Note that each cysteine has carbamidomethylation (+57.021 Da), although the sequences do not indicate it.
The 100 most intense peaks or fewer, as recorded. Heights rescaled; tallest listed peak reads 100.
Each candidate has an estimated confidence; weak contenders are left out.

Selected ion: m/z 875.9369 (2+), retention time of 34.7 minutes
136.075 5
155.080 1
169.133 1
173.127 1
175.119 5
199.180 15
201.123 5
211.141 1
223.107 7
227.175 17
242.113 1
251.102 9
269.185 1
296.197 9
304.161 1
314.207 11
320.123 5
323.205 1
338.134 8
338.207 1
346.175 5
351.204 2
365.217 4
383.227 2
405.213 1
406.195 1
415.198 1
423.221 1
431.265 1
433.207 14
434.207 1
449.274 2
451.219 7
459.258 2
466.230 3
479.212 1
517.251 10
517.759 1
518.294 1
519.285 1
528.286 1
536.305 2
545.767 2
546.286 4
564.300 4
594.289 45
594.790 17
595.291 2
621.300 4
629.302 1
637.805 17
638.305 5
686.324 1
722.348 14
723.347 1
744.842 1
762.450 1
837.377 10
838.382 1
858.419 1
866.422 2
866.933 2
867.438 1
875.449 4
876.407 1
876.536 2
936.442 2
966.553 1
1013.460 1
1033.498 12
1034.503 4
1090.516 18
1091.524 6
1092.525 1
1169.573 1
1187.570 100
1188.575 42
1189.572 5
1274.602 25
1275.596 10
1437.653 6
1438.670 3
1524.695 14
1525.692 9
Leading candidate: ILSYSPGPVDTSMVER
Probability correct: 99%
Mods: none
Calculated mass: 1749.8607 Da
Mass error: -0.8 ppm
Share of listed intensity explained: 88%
Bond coverage: 12 of 15
Protein's organism: Nezara viridula
Neutral mass: 1749.859 Da
Residues whose order the peaks leave open: S12-V14
Ion assignments: 175.12: y(1), 304.16: y(2), 621.30: y(5), 722.35: y(6), 837.38: y(7), 936.44: y(8), 1033.50: y(9), 517.25: y(9)^2+, 1090.52: y(10), 545.77: y(10)^2+, 1187.57: y(11), 594.29: y(11)^2+, 1274.60: y(12), 637.81: y(12)^2+, 1437.65: y(13), 1524.70: y(14), 227.18: b(2), 314.21: b(3), 564.30: b(5), 296.20: b(3)-18, 459.26: b(4)-18, 546.29: b(5)-18, 199.18: a(2), 536.31: a(5), 155.08: int. PG, 173.13: int. LS-28, 201.12: int. LS, 223.11: int. SY-28, 242.11: int. SPG, 251.10: int. SY, 320.12: int. SYS-18, 338.13: int. SYS, 351.20: int. PGPV, 451.22: int. LSYS, 466.23: int. PGPVD, 136.08: imm Y, 594.79: y(11)^2+ isotope, 595.29: y(11)^2+ 2nd isotope, 638.31: y(12)^2+ isotope, 723.35: y(6) isotope, 838.38: y(7) isotope, 1034.50: y(9) isotope, 1091.52: y(10) isotope, 1092.53: y(10) 2nd isotope, 1188.58: y(11) isotope, 1189.57: y(11) 2nd isotope, 1275.60: y(12) isotope, 1525.69: y(14) isotope

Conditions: The sample was obtained from Nezara viridula. The sample: material: salivary glands; sex and stage: mature female; extract: soluble protein extract, trypsin digest. Digestion of the proteins employed trypsin. Instrument: Q Exactive Plus.